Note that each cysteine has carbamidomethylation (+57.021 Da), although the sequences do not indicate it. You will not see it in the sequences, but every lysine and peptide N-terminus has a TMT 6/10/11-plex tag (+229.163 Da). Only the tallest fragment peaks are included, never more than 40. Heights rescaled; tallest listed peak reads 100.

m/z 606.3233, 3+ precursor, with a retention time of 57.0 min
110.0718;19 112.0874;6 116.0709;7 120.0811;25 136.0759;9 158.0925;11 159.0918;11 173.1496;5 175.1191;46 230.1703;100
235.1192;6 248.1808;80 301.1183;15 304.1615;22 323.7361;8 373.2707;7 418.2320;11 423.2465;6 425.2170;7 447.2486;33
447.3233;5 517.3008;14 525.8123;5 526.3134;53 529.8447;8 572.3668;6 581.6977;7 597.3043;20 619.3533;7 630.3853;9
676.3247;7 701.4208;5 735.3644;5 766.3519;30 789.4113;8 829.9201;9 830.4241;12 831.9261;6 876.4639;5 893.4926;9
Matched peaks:
- R-17 immonium, 112.09
- F immonium, 120.08
- Y immonium, 136.08
- y1-17, 158.09
- W immonium, 159.09
- y1, 175.12
- cleaved tag, 230.17
- y2, 304.16
- b5^2, 526.31
- b6^2, 619.35
- y5, 766.35
Shortlist:
  SKVYDWFEER, very likely
Molecular formula: C79[13C]8H127N17[15N]2O23; Precursor mass error: -4.4 ppm; Intensity explained: 48%; Backbone bonds with an ion: 4 of 9; Protein's organism: Synechococcus elongatus; Measured neutral mass: 1815.948 Da

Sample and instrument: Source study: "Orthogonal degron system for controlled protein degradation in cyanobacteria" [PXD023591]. Organism: Synechococcus elongatus PCC 7942 = FACHB-805. Sample conditions: strain: PCC 7942; method: TMT labelling, nanoLC-MS/MS Q Exactive HF-X, HCD DDA; mixed conditions: uninduced, 2 h induced, 4 h induced degron system (3 replicates each). The protease here was trypsin.